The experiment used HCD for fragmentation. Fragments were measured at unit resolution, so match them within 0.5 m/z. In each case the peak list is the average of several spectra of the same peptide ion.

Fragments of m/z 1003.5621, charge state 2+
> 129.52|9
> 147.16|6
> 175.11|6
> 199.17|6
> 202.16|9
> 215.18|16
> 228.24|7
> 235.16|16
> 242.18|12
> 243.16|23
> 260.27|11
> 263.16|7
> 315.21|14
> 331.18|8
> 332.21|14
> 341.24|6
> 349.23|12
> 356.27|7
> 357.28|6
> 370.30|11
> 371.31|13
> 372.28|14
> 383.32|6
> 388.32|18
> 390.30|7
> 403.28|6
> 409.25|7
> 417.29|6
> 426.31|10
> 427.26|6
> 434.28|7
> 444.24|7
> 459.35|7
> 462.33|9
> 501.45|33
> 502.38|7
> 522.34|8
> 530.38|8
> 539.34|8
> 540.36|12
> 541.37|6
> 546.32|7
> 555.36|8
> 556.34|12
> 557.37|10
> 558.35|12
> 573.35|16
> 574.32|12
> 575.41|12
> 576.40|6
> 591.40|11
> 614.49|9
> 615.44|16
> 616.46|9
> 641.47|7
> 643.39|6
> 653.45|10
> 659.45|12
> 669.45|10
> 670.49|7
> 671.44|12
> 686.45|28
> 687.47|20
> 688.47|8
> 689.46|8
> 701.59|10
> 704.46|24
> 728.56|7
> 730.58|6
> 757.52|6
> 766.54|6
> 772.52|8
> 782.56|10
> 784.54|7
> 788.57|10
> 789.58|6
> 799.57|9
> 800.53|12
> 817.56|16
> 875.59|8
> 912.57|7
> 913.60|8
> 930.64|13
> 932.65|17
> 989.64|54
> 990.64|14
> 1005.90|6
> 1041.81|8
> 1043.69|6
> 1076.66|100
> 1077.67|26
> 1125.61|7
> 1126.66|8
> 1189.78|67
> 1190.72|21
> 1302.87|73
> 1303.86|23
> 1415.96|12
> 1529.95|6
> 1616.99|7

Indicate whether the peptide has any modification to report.
No.

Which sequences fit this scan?
ELFSNILLSGGSSSILQLK - 99%

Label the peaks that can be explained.
1076.66: y11; 1302.87: y13; 1189.78: y12; 989.64: y10; 501.45: y4; 686.45: b6-18; 1077.67: y11 M+1; 704.46: b6; 243.16: b2; 1303.86: y13 M+1; 1190.72: y12 M+1; 388.32: y3; 932.65: y9; 817.56: b7; 573.35: b5-18; 215.18: a2; 990.64: y10 M+1; 372.28: b3-18; 930.64: b8; 371.31: y3-17; 800.53: b7-17; 1415.96: y14; 260.27: y2; 591.40: b5; 370.30: y3-18; 788.57: y7; 701.59: y6; 799.57: b7-18; 614.49: y5; 875.59: y8; 913.60: b8-17; 390.30: b3; 1616.99: y16; 912.57: b8-18; 502.38: y4 M+1; 459.35: b4-18; 147.16: y1; 1529.95: y15

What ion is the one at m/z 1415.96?
m/z 1415.96 = y14; the last 14 residues (ILLSGGSSSILQLK), charge 1+.

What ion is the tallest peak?
m/z 1076.66 is labelled y11, which refers to the last 11 residues (SGGSSSILQLK), charge 1+.